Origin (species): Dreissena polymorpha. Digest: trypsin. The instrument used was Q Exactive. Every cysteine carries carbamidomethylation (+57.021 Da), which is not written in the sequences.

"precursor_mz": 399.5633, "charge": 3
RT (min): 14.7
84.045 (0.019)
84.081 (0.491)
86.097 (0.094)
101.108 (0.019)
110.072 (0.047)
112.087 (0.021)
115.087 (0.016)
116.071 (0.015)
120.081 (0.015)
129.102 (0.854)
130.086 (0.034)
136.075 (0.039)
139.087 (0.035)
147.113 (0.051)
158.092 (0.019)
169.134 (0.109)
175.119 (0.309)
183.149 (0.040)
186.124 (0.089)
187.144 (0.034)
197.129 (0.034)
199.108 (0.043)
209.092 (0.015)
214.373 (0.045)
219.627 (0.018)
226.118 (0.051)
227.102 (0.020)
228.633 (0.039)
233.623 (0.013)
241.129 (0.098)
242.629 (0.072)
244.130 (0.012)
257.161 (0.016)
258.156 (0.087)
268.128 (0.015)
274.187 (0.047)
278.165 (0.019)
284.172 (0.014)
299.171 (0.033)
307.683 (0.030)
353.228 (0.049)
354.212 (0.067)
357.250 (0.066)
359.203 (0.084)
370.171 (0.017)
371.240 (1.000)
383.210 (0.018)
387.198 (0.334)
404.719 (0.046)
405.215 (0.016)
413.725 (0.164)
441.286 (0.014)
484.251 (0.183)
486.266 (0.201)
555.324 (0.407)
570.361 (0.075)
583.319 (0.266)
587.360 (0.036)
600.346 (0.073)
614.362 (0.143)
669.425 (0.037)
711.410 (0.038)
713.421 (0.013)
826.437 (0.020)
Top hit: TREPVKDPVR (0.99)
Bond coverage: 8 of 9 | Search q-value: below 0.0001 | Order taken from the database: T1-R2
Ions assigned: immonium E-H2O (84.045); immonium K-NH3 (84.081); immonium K (101.108); immonium R-NH3 (112.087); y1-NH3 (158.092); internal PV-CO (169.134); y1 (175.119); y3(2+) (186.124); internal PV (197.129); internal EP-CO (199.108); internal EP-H2O (209.092); internal EP (227.102); b4-H2O(2+) (233.623); b2-NH3 (241.129); b4(2+) (242.629); internal KD (244.130); y2-NH3 (257.161); b2 (258.156); y2 (274.187); y5-NH3(2+) (299.171); y5(2+) (307.683); y3-H2O (353.228); y3-NH3 (354.212); a3 (359.203); b3-NH3 (370.171); y3 (371.240); b3 (387.198); b7-H2O(2+) (404.719); b7-NH3(2+) (405.215); b7(2+) (413.725); b4 (484.251); y4 (486.266); a5 (555.324); b5 (583.319); y5 (614.362); b6 (711.410); b7 (826.437)